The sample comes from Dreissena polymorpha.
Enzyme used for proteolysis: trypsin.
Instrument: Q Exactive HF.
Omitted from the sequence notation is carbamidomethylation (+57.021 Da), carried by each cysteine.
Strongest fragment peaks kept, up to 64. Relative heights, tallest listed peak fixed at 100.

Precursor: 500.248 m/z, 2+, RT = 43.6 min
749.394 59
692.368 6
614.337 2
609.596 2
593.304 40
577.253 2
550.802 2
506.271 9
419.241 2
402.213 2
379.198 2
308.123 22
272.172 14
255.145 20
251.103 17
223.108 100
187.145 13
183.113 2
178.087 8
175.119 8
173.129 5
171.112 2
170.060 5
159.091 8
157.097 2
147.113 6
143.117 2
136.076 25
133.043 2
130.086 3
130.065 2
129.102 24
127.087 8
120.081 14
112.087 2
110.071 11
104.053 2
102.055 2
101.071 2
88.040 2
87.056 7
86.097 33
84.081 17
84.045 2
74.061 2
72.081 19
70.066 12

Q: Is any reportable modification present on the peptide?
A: No modifications to list.

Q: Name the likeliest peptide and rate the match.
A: SYGVSSFPR (almost certain)

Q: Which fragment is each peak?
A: 70.066: imm P, 72.081: imm V, 112.087: imm R-NH3, 120.081: imm F, 129.102: int(GV-CO), 136.076: imm Y, 157.097: int(GV), 175.119: y1, 223.108: a2, 251.103: b2, 255.145: y2-NH3, 272.172: y2, 308.123: b3, 402.213: y3-NH3, 419.241: y3, 506.271: y4, 593.304: y5, 692.368: y6, 749.394: y7

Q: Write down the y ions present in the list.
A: y1, y2, y3, y4, y5, y6 and y7.

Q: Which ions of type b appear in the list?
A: b2 and b3.

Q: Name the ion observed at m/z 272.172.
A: The ion y2 accounts for m/z 272.172: the last 2 residues (PR), charge 1+.

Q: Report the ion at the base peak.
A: The signal at m/z 223.108 corresponds to a2, namely the first 2 residues (SY), charge 1+, minus CO.